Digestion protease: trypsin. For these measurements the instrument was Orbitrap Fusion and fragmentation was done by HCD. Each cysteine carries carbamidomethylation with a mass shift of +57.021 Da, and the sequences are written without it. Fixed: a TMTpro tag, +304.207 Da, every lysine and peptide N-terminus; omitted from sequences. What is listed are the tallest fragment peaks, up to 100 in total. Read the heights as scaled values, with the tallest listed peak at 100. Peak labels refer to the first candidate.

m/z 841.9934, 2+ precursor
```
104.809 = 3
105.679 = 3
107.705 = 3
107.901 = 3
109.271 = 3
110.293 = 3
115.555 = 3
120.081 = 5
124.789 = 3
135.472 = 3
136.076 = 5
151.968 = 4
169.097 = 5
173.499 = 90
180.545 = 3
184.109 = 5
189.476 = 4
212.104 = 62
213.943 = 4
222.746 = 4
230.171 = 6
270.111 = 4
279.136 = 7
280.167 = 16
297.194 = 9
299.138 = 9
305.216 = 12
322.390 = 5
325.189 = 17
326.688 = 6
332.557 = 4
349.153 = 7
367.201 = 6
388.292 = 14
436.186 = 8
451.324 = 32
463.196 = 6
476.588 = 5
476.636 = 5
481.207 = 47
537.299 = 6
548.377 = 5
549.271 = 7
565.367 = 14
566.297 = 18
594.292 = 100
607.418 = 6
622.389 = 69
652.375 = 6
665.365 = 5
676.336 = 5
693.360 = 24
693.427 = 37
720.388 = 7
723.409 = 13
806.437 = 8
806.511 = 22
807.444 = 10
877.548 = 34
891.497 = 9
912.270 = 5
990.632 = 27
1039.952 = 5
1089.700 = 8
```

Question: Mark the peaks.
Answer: y(1) (451.324), y(2) (565.367), y(3) (693.427), y(4) (806.511), y(5) (877.548), y(6) (990.632), b(3) (693.360), b(3)-NH3 (676.336), a(3) (665.365), tag ion (305.216)

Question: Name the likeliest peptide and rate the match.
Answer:
#1 EQMLAIQNK - 99%

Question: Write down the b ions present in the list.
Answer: b3.

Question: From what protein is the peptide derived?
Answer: Tubulin beta-6 chain (Tubb6, Q922F4), residues 328 to 336.